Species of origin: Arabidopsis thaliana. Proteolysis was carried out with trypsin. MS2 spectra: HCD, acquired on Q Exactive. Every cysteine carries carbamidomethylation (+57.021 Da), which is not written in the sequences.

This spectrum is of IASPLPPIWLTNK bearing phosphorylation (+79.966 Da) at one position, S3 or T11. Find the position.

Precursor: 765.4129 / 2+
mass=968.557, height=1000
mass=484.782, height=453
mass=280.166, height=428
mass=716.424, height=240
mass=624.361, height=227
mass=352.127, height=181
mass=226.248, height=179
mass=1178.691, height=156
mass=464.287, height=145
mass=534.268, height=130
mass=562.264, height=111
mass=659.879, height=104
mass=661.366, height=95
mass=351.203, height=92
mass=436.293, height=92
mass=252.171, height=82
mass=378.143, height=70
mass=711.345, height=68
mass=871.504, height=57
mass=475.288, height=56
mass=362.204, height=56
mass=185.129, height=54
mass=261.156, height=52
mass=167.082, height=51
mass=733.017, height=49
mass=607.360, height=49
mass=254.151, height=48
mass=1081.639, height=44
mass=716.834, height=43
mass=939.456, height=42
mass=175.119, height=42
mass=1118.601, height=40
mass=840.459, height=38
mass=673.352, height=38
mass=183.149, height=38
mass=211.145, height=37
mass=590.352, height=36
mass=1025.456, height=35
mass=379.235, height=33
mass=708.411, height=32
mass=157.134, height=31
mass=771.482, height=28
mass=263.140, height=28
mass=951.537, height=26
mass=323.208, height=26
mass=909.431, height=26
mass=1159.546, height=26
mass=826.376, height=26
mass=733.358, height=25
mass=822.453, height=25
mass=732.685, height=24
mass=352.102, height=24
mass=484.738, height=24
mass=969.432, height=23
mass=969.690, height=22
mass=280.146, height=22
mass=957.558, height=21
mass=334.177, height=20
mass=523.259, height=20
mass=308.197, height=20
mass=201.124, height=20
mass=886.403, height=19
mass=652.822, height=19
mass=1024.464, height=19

Assigned site S3: IAS[+79.9663]PLPPIWLTNK. Placement on S3 fits b3 at 352.127, y8^2 at 484.782 and y8 at 968.557; placement on T11 does not.

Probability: 99%
Matched peaks: 261.156 -> y2 +NK | 362.204 -> y3 +T | 475.288 -> y4 +L | 661.366 -> y5 +W | 871.504 -> y7 +PI | 968.557 -> y8 +P | 484.782 -> y8^2 | 1081.639 -> y9 +L | 1178.691 -> y10 +P | 673.352 -> y11^2 +S[+79.9663] | 185.129 -> b2 +IA | 352.127 -> b3 +S[+79.9663] | 562.264 -> b5 +PL | 951.537 -> y8-17 | 624.361 -> y11-98^2 | 659.879 -> y12-98^2 | 254.151 -> b3-98 | 351.203 -> b4-98 | 464.287 -> b5-98 | 771.482 -> b8-98 | 957.558 -> b9-98 | 157.134 -> a2 | 534.268 -> a5 | 716.424 -> prec-98^2 | 183.149 -> internal PL-28 | 211.145 -> internal PL | 308.197 -> internal PLP | 378.143 -> internal S[+79.9663]PL | 607.360 -> internal PPIWL | 708.411 -> internal PPIWLT